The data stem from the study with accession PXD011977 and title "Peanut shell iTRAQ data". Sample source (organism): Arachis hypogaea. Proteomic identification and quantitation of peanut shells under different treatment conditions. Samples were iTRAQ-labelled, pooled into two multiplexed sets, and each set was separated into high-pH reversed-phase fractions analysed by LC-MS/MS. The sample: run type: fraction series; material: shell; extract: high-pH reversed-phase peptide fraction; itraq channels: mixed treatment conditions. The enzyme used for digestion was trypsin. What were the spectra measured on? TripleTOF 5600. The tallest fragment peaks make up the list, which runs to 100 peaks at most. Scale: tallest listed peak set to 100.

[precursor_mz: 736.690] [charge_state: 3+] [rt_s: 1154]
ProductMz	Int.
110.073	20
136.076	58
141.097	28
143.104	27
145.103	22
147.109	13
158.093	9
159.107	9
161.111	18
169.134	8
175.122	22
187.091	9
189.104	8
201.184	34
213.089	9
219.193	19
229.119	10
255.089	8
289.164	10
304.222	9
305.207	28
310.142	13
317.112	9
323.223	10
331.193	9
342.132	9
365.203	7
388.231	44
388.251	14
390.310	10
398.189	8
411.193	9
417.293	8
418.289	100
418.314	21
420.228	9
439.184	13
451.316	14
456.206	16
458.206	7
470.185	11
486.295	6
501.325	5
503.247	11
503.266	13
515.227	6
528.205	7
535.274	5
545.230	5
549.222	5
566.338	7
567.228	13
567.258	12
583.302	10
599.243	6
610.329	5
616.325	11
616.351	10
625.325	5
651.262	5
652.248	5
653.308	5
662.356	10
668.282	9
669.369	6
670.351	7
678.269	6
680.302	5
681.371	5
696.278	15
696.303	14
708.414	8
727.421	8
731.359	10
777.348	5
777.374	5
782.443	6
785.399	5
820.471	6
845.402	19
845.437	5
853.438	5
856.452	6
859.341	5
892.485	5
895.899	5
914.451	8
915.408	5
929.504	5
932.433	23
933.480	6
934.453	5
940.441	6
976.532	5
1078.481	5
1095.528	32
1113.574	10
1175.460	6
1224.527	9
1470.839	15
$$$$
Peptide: [+304.2054]-LPPDEQEYSNDIDVGGR
Estimated probability: 0.99
Molecular formula: C87[13C]7H146N25[15N]O35
Intensity explained: 36%
Cleavages seen: 12 of 16
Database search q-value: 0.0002
Measured neutral mass: 2207.048 Da
Order not shown by the fragments: P2-D4, E5-Q6
Peak identities:
136.076,Y immonium
158.093,y1-NH3
175.122,y1
289.164,y3
310.142,int. PPD
317.112,int. SND
342.132,int. PDE
388.231,y4
418.289,b1
439.184,int. PPDE
458.206,y9-NH3^2
470.185,int. PDEQ
503.266,y5
616.351,y6
668.282,y12-NH3^2
727.421,b4
731.359,y7
845.402,y8
895.899,y16^2
915.408,y9-NH3
932.433,y9
1078.481,y10-NH3
1113.574,b7
1224.527,y11